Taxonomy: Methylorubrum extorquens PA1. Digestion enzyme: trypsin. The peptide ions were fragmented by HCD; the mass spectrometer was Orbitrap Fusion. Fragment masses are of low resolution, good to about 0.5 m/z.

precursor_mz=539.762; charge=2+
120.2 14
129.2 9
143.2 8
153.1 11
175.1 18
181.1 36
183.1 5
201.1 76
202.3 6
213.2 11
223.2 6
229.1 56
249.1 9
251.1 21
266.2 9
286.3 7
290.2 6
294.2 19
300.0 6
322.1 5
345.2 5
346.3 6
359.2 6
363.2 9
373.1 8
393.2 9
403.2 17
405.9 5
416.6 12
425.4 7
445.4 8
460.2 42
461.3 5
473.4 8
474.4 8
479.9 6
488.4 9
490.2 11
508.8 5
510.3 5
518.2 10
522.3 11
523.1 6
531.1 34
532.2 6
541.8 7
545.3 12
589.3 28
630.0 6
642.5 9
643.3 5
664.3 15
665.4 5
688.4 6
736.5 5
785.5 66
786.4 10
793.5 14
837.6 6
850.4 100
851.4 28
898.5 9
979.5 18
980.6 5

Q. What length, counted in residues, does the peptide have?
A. Number of residues: 10.

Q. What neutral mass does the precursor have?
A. 1077.509 Da, from (m/z − 1.00728) × 2.

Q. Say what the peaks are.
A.
y1 +R 175.1
y2 +D 290.2
y3 +L 403.2
y4 +G 460.2
y5 +E 589.3
y6 +F 736.5
y7 +G 793.5
y8 +G 850.4
y9 +E 979.5
b2 +VE 229.1
b5 +GGF 490.2
a2 201.1
p-H2O++ 531.1
F immonium 120.2
y4 isotope 461.3
y8 isotope 851.4
y9 isotope 980.6

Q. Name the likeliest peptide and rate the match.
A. VEGGFEGLDR
Chance of being right: 0.99